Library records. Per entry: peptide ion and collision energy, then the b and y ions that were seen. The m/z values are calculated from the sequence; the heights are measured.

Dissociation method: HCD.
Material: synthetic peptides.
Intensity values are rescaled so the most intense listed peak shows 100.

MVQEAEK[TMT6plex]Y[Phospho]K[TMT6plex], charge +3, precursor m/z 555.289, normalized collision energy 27
231.12 34 b(2)
359.17 25 b(3)
376.28 25 y(1)
488.79 25 y(3)^2+
553.31 55 y(4)^2+
559.25 15 b(5)
588.83 100 y(5)^2+
619.31 20 y(2)
653.35 97 y(6)^2+
717.38 55 y(7)^2+
766.91 31 y(8)^2+

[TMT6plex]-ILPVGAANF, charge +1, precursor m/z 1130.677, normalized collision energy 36
280.13 3 y(2)
343.25 100 b(1)
422.20 1 y(4)
456.34 83 b(2)
553.39 10 b(3)
652.46 11 b(4)
675.35 5 y(7)
709.48 15 b(5)
780.52 9 b(6)
788.43 1 y(8)
851.56 3 b(7)
965.60 2 b(8)

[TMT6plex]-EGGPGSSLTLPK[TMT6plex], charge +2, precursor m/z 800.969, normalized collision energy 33
359.21 18 b(1)
376.28 8 y(1)
416.23 9 b(2)
473.26 14 b(3)
473.33 100 y(2)
564.84 1 y(9)^2+
570.31 1 b(4)
586.41 11 y(3)
627.33 5 b(5)
687.46 9 y(4)
714.36 8 b(6)
887.58 3 y(6)
914.48 9 b(8)
974.61 1 y(7)
1015.53 16 b(9)
1031.63 1 y(8)
1128.61 19 b(10)
1185.70 1 y(10)
1242.73 5 y(11)

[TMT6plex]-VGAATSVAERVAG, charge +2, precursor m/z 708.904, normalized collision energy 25
147.08 2 y(2)
246.14 4 y(3)
329.24 100 b(1)
386.26 17 b(2)
402.25 39 y(4)
457.30 31 b(3)
528.33 16 b(4)
586.34 88 b(10)^2+
602.33 10 y(6)
629.38 13 b(5)
635.87 52 b(11)^2+
671.39 74 b(12)^2+
701.39 30 y(7)
716.41 8 b(6)
788.43 10 y(8)
815.48 15 b(7)
886.52 7 b(8)
889.47 10 y(9)
1015.56 16 b(9)
1031.55 4 y(11)
1088.57 47 y(12)